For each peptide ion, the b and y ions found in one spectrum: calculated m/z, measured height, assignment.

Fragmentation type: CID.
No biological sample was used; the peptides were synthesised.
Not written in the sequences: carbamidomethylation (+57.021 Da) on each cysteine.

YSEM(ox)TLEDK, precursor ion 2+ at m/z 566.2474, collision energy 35
251.103	252	b2
262.140	314	y2
303.161	1	y5 2+
376.678	7	y6 2+
380.145	39	b3
391.182	277	y3
441.200	127	y7 2+
484.716	94	y8 2+
504.266	188	y4
527.181	125	b4
605.314	282	y5
628.228	39	b5
741.312	94	b6
752.349	383	y6
870.355	191	b7
881.392	999	y7
968.424	530	y8
985.382	138	b8

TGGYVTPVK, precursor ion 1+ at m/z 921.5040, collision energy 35
343.234	999	y3
379.161	57	b4
444.282	677	y4
478.230	118	b5
543.350	445	y5
579.277	157	b6
676.330	82	b7
706.413	97	y6
763.435	214	y7
775.398	283	b8
820.456	24	y8

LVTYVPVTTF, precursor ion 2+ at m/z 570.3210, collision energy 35
166.086	30	y1
213.160	1	b2
267.134	1	y2
314.207	1	b3
368.182	8	y3
467.250	1	y4
477.271	8	b4
564.303	15	y5
576.339	12	b5
663.371	2	y6
673.392	1	b6
772.460	999	b7
826.435	1	y7
873.508	1	b8
927.482	1	y8
974.556	3	b9
1026.551	1	y9

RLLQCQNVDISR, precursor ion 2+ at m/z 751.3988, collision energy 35
262.151	15	y2
270.192	6	b2
352.190	1	y6 2+
375.235	539	y3
383.277	18	b3
400.216	6	b6 2+
416.220	1	y7 2+
457.237	17	b7 2+
490.262	34	y4
506.771	16	b8 2+
511.335	45	b4
560.264	5	y9 2+
564.285	14	b9 2+
589.330	12	y5
664.343	9	b11 2+
671.366	21	b5
673.348	8	y11 2+
703.373	30	y6
799.424	35	b6
831.432	14	y7
913.467	44	b7
991.463	36	y8
1012.536	80	b8
1119.521	18	y9
1127.563	999	b9
1232.605	42	y10
1240.647	71	b10
1327.679	72	b11
1345.689	65	y11

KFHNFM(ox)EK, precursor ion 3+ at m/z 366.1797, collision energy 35
147.113	87	y1
207.118	66	b3 2+
212.099	8	y3 2+
264.140	48	b4 2+
276.155	122	y2
276.171	122	b2
337.674	151	b5 2+
342.655	360	y5 2+
411.184	99	y6 2+
411.192	99	b6 2+
413.230	155	b3
423.191	209	y3
475.713	360	b7 2+
484.718	999	y7 2+
527.273	17	b4
570.259	148	y4
674.341	3	b5
684.302	79	y5

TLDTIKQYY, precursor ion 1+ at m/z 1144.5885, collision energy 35
330.166	23	b3
345.145	1	y2
431.214	75	b4
473.203	19	y3
544.298	183	b5
601.298	315	y4
672.393	74	b6
714.382	62	y5
800.451	745	b7
815.430	127	y6
930.457	83	y7
963.515	999	b8
1043.541	3	y8

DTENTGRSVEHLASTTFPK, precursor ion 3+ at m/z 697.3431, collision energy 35
217.082	13	b2
244.166	119	y2
246.644	4	y4 2+
297.168	10	y5 2+
346.124	55	b3
376.203	9	y7 2+
387.672	38	b7 2+
391.234	112	y3
431.188	36	b8 2+
460.167	44	b4
492.282	89	y4
501.274	298	y9 2+
545.244	77	b10 2+
561.215	111	b5
565.796	90	y10 2+
593.329	125	y5
613.773	828	b11 2+
615.330	105	y11 2+
618.237	111	b6
670.315	999	b12 2+
680.361	735	y6
705.834	173	b13 2+
736.896	47	y13 2+
749.350	133	b14 2+
751.398	987	y7
765.407	186	y14 2+
774.338	105	b7
815.931	215	y15 2+
850.398	467	b16 2+
861.370	86	b8
864.483	527	y8
872.952	217	y16 2+
923.932	251	b17 2+
937.474	270	y17 2+
960.438	178	b9
972.458	204	b18 2+
987.998	38	y18 2+
1001.541	137	y9
1089.481	407	b10
1130.584	60	y10
1226.540	41	b11
1229.652	10	y11
1316.684	2	y12
1339.624	18	b12
1410.661	6	b13
1630.855	1	y15
1699.788	1	b16